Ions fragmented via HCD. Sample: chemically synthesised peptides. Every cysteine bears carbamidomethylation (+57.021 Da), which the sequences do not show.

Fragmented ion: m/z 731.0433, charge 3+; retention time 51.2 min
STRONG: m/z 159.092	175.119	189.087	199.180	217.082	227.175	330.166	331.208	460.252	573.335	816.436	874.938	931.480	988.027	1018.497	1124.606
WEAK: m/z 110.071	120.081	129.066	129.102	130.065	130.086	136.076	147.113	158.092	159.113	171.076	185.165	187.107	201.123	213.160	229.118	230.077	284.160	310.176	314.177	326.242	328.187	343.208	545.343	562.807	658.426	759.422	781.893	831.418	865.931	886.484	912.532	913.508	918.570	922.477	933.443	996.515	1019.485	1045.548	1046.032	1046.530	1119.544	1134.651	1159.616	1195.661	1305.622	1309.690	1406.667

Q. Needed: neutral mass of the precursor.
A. 2190.108 Da; that is (m/z − 1.00728) times 3.

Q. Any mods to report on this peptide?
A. No modification to report.

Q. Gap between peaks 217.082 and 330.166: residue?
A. The match is leucine or isoleucine (L/I): gap 113.084, residue mass 113.084.

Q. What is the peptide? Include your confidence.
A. TDILSVRTWTSDGWLEGVR [99%]

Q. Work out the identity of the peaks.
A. {"y(7)": 816.436, "y(15)^2+": 874.938, "b(2)": 217.082, "y(3)": 331.208, "immonium W": 159.092, "y(1)": 175.119, "y(5)": 573.335, "b(3)": 330.166, "a(2)": 189.087, "y(17)^2+": 988.027, "y(4)": 460.252, "y(9)": 1018.497, "y(10)": 1119.544, "internal LS": 201.123, "y(14)^2+": 831.418, "y(1)-NH3": 158.092, "internal SV": 187.107, "y(16)-H2O^2+": 922.477, "internal DI": 229.118, "y(12)": 1406.667, "internal SV-CO": 159.113, "y(15)-H2O^2+": 865.931, "y(6)": 759.422, "y(11)": 1305.622, "y(13)^2+": 781.893, "internal SVR": 343.208}
Probably mixed in: ILVLDVNDNAPDFVRSLYK (3+), giving y(1) 147.113, b(2) 227.175, y(2) 310.176, b(3) 326.242, y(7) 912.532, y(9) 1124.606, y(11) 1309.690